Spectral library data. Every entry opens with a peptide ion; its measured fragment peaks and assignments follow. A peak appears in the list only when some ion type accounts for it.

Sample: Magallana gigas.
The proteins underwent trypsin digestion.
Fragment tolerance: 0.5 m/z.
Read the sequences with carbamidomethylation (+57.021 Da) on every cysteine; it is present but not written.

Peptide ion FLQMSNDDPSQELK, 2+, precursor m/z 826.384
389.23 25 y3 or b3
607.33 5 b5
687.46 41 y12-H2O 2+
696.50 40 y12 2+
701.45 100 y6
702.38 25 y6 13C
721.43 7 b6
816.35 18 y7
817.54 33 precursor-H2O 2+
931.40 16 y8
932.40 9 y8 13C
934.31 8 b8-NH3
951.29 28 b8
952.34 12 b8 13C
1045.37 24 y9
1046.37 10 y9 13C
1132.38 43 y10
1133.43 22 y10 13C
1263.47 44 y11
1264.46 22 y11 13C
1392.53 11 b12
1393.54 7 b12 13C
1505.64 8 b13
1506.60 8 b13 13C
Certainty: secure, 99%

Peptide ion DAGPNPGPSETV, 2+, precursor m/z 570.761
187.09 20 b2
455.33 77 b5
532.36 23 y5
552.30 100 b6
609.29 18 b7
686.35 93 y7
922.34 23 b10
Certainty: secure, 99%

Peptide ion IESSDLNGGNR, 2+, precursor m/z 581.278
215.12 9 a2
243.18 19 b2
403.29 9 y4
517.27 19 y5
524.86 8 y10 2+
532.33 10 b5
572.27 100 precursor-H2O 2+
630.35 9 y6
832.37 11 y8
919.44 71 y9
920.46 22 y9 13C
Certainty: secure, 99%